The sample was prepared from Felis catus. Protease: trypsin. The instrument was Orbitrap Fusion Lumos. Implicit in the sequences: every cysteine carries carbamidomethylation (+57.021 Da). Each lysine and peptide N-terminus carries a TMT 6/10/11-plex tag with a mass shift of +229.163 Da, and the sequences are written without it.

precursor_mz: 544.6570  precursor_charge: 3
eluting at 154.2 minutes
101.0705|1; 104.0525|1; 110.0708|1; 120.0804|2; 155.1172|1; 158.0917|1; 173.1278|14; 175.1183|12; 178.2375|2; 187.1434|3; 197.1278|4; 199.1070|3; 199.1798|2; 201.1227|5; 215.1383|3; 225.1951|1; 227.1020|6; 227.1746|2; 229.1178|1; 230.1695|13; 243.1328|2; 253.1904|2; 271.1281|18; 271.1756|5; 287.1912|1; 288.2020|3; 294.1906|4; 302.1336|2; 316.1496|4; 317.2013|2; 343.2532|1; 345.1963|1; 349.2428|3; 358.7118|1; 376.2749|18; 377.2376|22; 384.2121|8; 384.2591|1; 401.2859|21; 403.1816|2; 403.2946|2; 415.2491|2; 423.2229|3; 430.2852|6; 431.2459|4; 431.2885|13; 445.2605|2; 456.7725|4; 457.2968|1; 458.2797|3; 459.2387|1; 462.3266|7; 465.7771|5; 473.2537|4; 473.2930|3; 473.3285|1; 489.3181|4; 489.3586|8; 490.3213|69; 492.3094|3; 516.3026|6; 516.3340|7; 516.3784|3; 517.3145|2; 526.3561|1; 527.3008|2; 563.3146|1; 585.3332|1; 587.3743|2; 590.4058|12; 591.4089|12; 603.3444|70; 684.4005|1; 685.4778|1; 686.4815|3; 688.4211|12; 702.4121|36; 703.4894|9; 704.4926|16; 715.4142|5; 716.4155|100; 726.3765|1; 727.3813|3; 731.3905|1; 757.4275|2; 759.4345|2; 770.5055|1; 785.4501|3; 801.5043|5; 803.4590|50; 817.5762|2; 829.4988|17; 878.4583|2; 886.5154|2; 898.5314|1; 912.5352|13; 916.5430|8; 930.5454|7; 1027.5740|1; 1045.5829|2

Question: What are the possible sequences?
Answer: FIPEITVSDILR
Posterior probability: 0.99

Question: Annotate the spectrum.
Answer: {"120.0804": "immonium F", "158.0917": "y1-NH3", "173.1278": "internal TV-CO", "175.1183": "y1", "187.1434": "internal IT-CO", "197.1278": "internal IT-H2O", "199.1070": "internal PE-CO", "199.1798": "internal IL-CO", "201.1227": "internal TV", "215.1383": "internal IT", "227.1020": "internal PE", "227.1746": "internal IL", "229.1178": "internal DI", "230.1695": "whole tag", "243.1328": "internal EI", "271.1756": "y2-NH3", "288.2020": "y2", "302.1336": "internal VSD", "316.1496": "internal SDI", "349.2428": "a1", "377.2376": "b1", "384.2591": "y3-NH3", "401.2859": "y3", "403.1816": "internal TVSD", "462.3266": "a2", "490.3213": "b2", "563.3146": "y10-NH3++", "585.3332": "y5-H2O", "587.3743": "b3", "603.3444": "y5", "684.4005": "y6-H2O", "688.4211": "a4", "702.4121": "y6", "716.4155": "b4", "785.4501": "y7-H2O", "801.5043": "a5", "803.4590": "y7", "829.4988": "b5", "898.5314": "y8-H2O", "912.5352": "b6-H2O", "916.5430": "y8", "930.5454": "b6", "1027.5740": "y9-H2O", "1045.5829": "y9"}

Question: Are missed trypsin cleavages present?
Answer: Missed sites: 0.

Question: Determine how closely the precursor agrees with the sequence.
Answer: The theoretical value, m/z 544.6572, yields a relative error of -0.3 ppm.